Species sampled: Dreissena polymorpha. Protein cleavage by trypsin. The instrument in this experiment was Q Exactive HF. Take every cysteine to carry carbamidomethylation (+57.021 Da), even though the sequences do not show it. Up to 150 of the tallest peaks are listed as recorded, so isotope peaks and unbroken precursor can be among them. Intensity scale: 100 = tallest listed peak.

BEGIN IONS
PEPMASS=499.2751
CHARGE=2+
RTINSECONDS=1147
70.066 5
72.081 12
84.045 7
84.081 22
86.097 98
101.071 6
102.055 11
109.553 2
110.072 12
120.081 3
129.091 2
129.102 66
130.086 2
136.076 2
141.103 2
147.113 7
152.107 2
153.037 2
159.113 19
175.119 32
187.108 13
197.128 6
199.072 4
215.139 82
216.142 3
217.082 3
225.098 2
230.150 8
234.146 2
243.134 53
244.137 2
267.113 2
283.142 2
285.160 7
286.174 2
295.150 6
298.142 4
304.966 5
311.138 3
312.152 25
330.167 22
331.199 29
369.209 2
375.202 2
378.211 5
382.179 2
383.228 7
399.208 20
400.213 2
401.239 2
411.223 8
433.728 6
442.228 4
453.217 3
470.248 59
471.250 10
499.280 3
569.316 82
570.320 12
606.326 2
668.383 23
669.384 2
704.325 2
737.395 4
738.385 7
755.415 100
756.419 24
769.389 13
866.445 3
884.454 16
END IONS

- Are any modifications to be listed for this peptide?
  No, there is none to report.

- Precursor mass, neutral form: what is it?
  996.536 Da [(m/z − 1.00728) × 2].

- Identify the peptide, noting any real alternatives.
  LESVVASHR
Estimated confidence: 99%
Alternative assignments: none close

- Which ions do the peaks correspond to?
  175.119 = y1, 399.208 = y3, 470.248 = y4, 569.316 = y5, 285.160 = y5++, 668.383 = y6, 755.415 = y7, 378.211 = y7++, 884.454 = y8, 243.134 = b2, 330.167 = b3, 295.150 = y2-NH3, 382.179 = y3-NH3, 453.217 = y4-NH3, 737.395 = y7-H2O, 738.385 = y7-NH3, 369.209 = y7-H2O++, 866.445 = y8-H2O, 433.728 = y8-H2O++, 312.152 = b3-H2O, 411.223 = b4-H2O, 215.139 = a2, 159.113 = int. SV-CO, 187.108 = int. SV, 199.072 = int. ES-H2O, 217.082 = int. ES, 225.098 = int. SH, 286.174 = int. SVV, 72.081 = imm(V), 84.045 = imm(E-H2O), 86.097 = imm(L/I), 102.055 = imm(E), 110.072 = imm(H), 216.142 = a2 13C, 244.137 = b2 13C, 400.213 = y3 13C, 471.250 = y4 13C, 570.320 = y5 13C, 669.384 = y6 13C, 756.419 = y7 13C